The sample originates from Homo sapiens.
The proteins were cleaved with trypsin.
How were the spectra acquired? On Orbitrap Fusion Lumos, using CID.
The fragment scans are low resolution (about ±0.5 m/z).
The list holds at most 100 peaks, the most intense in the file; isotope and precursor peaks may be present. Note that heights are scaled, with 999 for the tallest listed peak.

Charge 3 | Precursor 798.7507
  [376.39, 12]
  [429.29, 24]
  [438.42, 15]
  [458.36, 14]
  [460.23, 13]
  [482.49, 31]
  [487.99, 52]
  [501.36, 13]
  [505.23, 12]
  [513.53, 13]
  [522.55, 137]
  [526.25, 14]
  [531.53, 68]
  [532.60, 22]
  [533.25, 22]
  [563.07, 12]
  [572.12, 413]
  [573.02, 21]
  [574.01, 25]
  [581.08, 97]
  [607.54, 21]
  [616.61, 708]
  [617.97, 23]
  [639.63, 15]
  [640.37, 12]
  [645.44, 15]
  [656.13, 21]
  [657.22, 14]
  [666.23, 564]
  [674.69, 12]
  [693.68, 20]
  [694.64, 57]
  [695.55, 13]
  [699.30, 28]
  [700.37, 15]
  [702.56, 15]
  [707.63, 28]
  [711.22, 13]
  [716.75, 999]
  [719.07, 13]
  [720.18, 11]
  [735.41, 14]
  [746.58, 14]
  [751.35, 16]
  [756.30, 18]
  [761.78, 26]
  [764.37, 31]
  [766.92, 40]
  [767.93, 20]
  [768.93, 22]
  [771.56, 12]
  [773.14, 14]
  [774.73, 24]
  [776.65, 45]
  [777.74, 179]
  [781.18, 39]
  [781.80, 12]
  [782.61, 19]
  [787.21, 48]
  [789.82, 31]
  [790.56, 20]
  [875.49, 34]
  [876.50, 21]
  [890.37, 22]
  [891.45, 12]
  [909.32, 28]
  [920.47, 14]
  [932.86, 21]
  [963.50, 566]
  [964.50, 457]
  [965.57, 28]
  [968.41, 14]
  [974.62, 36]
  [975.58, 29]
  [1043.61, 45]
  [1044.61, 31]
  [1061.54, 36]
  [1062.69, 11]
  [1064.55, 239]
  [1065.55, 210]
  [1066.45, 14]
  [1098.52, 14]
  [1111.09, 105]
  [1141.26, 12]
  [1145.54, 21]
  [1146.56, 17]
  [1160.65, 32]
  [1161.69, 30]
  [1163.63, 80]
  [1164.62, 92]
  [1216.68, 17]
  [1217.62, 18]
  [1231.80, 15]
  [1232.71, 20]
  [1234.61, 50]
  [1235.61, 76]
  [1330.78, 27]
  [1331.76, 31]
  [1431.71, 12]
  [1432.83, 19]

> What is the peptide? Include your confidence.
{"[TMT6plex]-ATVGSTEVSVAVTPDGYADAVR": "very strong, 99%"}

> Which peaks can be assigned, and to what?
522.55 b9-H2O^2, 581.08 b10^2, 616.61 b11^2, 617.97 y12^2, 666.23 b12^2, 716.75 b13^2, 963.50 y9, 974.62 b8, 1043.61 b9-H2O, 1044.61 b9-H2O iso1, 1064.55 y10, 1160.65 b10, 1163.63 y11, 1234.61 y12, 1330.78 b12

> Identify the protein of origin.
Bifunctional peptidase and (3S)-lysyl hydroxylase JMJD7 (JMJD7, P0C870), residues 74 to 95 (other genes whose proteins hold it: 1).

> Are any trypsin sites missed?
It has none.

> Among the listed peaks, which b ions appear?
b8, b10, b11, b12 and b13.

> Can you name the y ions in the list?
y9, y10, y11 and y12.